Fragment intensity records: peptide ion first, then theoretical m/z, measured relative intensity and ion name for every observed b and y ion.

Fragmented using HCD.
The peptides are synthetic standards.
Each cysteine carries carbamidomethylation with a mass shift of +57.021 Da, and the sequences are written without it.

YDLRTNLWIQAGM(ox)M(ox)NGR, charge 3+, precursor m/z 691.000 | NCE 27
175.12	8	y1+
232.14	2	y2+
279.10	3	b2+
320.63	6	y5++
346.18	5	y3+
349.14	7	y6++
384.66	13	y7++
438.73	5	b7++
448.69	15	y8++
493.22	8	y4+
505.23	11	y9++
531.77	39	b8++
548.28	3	b4+
588.31	13	b9++
640.25	8	y5+
652.34	10	b10++
687.86	11	b11++
697.28	68	y6+
716.37	3	b12++
763.37	11	b6+
768.31	70	y7+
840.41	4	y14++
876.46	74	b7+
896.37	74	y8+
954.46	2	y16++
1009.46	23	y9+
1062.54	100	b8+
1175.62	34	b9+
1195.53	2	y10+
1303.68	9	b10+
1374.72	2	b11+

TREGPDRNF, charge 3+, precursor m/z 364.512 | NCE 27
166.09	45	y1+
258.16	22	b2+
324.66	27	y5++
406.70	15	b7++
436.23	26	y3+
444.22	100	b4+
463.73	100	b8++
495.74	13	y8++
551.26	91	y4+
648.31	28	y5+

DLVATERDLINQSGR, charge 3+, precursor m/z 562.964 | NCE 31
175.12	1	y1+
229.12	30	b2+
232.14	1	y2+
281.14	1	y5++
319.17	3	y3+
328.19	6	b3+
393.21	1	b7++
399.22	1	b4+
447.23	3	y4+
450.72	1	b8++
500.27	1	b5+
507.27	1	b9++
529.79	4	y9++
561.27	12	y5+
594.31	5	y10++
644.83	26	y11++
674.36	3	y6+
680.35	100	y12++
684.86	1	b12++
729.89	74	y13++
785.42	2	b7+
786.43	1	y14++
787.44	2	y7+
900.44	2	b8+
902.47	1	y8+
1013.53	3	b9+
1126.61	1	b10+
1240.65	1	b11+

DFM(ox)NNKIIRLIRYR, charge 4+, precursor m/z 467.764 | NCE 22
175.12	1	y1+
263.10	10	b2+
368.25	1	y8+++
410.14	2	b3+
448.96	4	y10+++
486.97	36	y11+++
510.96	2	b12+++
535.98	100	y12+++
585.01	4	y13+++